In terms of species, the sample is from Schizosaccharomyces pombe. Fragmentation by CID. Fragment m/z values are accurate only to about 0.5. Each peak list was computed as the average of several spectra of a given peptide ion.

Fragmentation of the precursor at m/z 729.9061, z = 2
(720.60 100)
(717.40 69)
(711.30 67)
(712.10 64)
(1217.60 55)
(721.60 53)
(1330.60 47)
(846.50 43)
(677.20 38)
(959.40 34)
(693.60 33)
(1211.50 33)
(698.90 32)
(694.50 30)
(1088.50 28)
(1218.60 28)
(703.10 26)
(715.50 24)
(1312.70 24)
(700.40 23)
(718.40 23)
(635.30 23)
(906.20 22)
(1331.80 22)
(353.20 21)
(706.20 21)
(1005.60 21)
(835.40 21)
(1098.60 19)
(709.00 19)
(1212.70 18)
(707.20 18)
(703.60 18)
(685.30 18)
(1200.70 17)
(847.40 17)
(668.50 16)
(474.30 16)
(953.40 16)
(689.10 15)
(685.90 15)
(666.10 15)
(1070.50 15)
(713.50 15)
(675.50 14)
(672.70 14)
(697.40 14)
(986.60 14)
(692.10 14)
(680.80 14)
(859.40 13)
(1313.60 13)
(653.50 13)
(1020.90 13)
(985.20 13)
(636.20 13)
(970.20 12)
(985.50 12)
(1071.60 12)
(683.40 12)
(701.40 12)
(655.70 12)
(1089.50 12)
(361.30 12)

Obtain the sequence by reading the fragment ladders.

The precursor, m/z 729.9061 with charge state 2+, has neutral mass 1457.798 Da.

Beginning at water plus a proton (19.018), read the y ions from the C-terminus:
y? 361.30: +342.28 = maybe R + W; order not shown
y? 474.30: +113.00 = L/I
y? 717.40: +243.10 = maybe D + K/Q, or E + N, or G + W, or R + S; order not shown
y? 846.50: +129.10 = E
y? 959.40: +112.90 = L/I
y? 1088.50: +129.10 = E
y? 1217.60: +129.10 = E
y? 1330.60: +113.00 = L/I
Intact peptide (MH+) less the final y ion: 128.20 = K/Q

b-ion series, N-terminus onward, starting at 1.007 (a proton):
b? 985.50: +984.49 = a gap that this step does not resolve
b? 1098.60: +113.10 = L/I
b? 1211.50: +112.90 = L/I
b? 1312.70: +101.20 = T
From the final b ion to the whole peptide (MH+ minus water): 128.09 = K/Q

These steps get as far as (K/Q)LEELE(243.10 Da)LLT(K/Q), leaving the gaps open. L = Leu or Ile.

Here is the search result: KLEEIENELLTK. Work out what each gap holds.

243.10 Da is NE, whose residues add up to 243.086.
The peptide's calculated mass is 1457.798 Da.

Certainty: confident, 99%
Assigned peaks: 361.30 y3 | 474.30 y4 | 717.40 y6 | 846.50 y7 | 959.40 y8 | 1088.50 y9 | 1217.60 y10 | 1330.60 y11 | 666.10 y11++ | 985.50 b8 | 1098.60 b9 | 1211.50 b10 | 1312.70 b11 | 353.20 b3-H2O | 1070.50 y9-H2O or a9 | 720.60 p-H2O++ | 718.40 y6 13C | 847.40 y7 13C | 1089.50 y9 13C | 1212.70 b10 13C | 1218.60 y10 13C | 1313.60 b11 13C